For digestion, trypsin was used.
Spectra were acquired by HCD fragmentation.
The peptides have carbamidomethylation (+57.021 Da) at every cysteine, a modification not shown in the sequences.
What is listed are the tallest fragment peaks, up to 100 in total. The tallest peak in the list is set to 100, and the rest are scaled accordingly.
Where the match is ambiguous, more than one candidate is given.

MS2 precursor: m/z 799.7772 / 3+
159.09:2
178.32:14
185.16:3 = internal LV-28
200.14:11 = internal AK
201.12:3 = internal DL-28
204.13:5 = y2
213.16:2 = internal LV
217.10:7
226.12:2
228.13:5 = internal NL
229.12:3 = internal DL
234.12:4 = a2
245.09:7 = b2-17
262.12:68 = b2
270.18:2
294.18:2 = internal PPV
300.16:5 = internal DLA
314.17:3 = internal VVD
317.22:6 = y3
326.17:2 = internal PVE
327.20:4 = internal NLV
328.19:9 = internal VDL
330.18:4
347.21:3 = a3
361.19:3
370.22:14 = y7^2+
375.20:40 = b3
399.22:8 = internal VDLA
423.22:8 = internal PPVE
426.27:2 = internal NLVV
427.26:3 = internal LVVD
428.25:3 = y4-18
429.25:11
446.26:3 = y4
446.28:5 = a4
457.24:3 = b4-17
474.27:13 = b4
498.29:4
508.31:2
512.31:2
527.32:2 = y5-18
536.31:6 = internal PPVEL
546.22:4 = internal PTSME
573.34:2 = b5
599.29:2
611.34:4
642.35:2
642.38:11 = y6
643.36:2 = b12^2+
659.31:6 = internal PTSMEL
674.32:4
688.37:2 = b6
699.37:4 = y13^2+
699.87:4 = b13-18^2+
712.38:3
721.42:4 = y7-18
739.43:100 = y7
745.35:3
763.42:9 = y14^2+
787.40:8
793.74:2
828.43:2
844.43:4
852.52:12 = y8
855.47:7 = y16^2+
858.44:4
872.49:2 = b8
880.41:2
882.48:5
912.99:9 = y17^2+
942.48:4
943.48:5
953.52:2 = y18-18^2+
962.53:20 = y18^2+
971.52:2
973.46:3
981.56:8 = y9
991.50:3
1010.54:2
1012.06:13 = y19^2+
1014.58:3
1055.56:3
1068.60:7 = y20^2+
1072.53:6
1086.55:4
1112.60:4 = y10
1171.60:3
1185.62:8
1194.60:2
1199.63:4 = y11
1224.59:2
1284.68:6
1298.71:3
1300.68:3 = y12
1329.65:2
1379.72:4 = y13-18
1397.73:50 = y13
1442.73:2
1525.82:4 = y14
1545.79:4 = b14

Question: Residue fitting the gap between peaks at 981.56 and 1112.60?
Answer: Peak-to-peak difference 131.04; matches methionine (M), residue mass 131.04.

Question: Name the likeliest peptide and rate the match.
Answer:
1. FNLVVDLAKPTSMELPPVELGK - 99%
Apparently also in the isolation window: LTGAEETLAEDASTQGLINYFR, 3+, precursor 800.40. Ions: y4 = 599.29; y5 = 712.38; y7 = 882.48; y8 = 1010.54